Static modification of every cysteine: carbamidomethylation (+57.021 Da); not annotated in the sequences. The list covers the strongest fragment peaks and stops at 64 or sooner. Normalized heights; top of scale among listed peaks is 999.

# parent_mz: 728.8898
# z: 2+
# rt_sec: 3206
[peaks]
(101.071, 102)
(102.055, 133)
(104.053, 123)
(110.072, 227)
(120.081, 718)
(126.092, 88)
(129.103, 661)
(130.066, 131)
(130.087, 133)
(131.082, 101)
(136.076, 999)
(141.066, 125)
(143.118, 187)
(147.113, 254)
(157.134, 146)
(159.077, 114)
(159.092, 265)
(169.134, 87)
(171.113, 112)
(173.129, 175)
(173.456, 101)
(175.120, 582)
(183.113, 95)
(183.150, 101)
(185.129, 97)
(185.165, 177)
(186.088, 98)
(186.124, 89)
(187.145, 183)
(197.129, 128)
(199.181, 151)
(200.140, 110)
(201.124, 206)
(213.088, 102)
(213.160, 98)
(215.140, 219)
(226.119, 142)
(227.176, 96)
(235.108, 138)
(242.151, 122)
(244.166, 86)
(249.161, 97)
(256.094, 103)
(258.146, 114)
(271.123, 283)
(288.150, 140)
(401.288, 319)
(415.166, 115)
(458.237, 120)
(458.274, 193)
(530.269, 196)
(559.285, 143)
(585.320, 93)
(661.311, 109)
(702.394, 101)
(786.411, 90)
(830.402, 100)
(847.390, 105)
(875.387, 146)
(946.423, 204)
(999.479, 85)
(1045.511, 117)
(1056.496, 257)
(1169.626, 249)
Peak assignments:
y1 +R: 175.120
y3 +LI: 401.288
y5 +WD: 702.394
y9: 1169.626
y9²⁺: 585.320
b2 +MR: 288.150
b8: 1056.496
b2-NH3: 271.123
immonium Q: 101.071
immonium E: 102.055
immonium M: 104.053
immonium W: 159.092
Likeliest peptide: MRPQLEWDLIR (probable)
Mods: none | Elemental formula: C65H105N19O17S | Explained intensity: 23% | Cleavages seen: 4 of 10 | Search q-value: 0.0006 | Measured neutral mass: 1455.765 Da

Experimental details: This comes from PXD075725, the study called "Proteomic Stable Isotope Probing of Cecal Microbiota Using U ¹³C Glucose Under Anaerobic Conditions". Sample details: organism: mouse cecal microbiota; treatment: 100% U-13C glucose labelling; medium: deoxygenated M9 medium with 0.3 g/L sodium thioglycolate; setting: anaerobic incubation. The peptides result from digestion with trypsin. Mass spectrometer Orbitrap Fusion Lumos, fragmentation HCD.